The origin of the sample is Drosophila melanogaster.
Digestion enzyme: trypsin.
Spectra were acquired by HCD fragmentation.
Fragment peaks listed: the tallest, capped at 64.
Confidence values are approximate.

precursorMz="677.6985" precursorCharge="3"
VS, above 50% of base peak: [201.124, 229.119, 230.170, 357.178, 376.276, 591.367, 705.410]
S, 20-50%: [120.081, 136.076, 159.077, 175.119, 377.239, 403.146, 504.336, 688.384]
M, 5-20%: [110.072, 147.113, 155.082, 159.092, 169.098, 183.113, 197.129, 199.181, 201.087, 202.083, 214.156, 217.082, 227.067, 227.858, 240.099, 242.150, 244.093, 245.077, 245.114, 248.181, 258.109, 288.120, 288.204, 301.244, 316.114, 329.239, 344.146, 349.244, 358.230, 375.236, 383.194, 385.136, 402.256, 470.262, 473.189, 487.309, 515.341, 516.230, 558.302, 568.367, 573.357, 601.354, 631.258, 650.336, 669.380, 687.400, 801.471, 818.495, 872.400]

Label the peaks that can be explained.
internal SA = 159.077; internal AE = 201.087; a2 = 201.124; internal NS = 202.083; internal QI-CO = 214.156; internal ED-CO = 217.082; internal ED-H2O = 227.067; b2 = 229.119; tag ion = 230.170; internal EQ-H2O = 240.099; internal QI = 242.150; internal ED = 245.077; internal EQ = 258.109; internal SAE = 288.120; internal AED = 316.114; internal DID = 344.146; b3 = 357.178; y1 = 376.276; internal SAED = 403.146; b4 = 470.262; internal EDID = 473.189; y2-NH3 = 487.309; y2 = 504.336; y3-H2O = 573.357; y3 = 591.367; y4-H2O = 687.400; y4-NH3 = 688.384; y4 = 705.410; y5-NH3 = 801.471; y5 = 818.495; b8 = 872.400

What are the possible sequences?
VEQISAEDIDLINSQK[+229.1629]
ID confidence: near certain

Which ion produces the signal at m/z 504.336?
m/z 504.336 is assigned as y2, that is, the last 2 residues (QK), charge 1+.

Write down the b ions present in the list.
b2, b3, b4 and b8.

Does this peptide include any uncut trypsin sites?
There are none.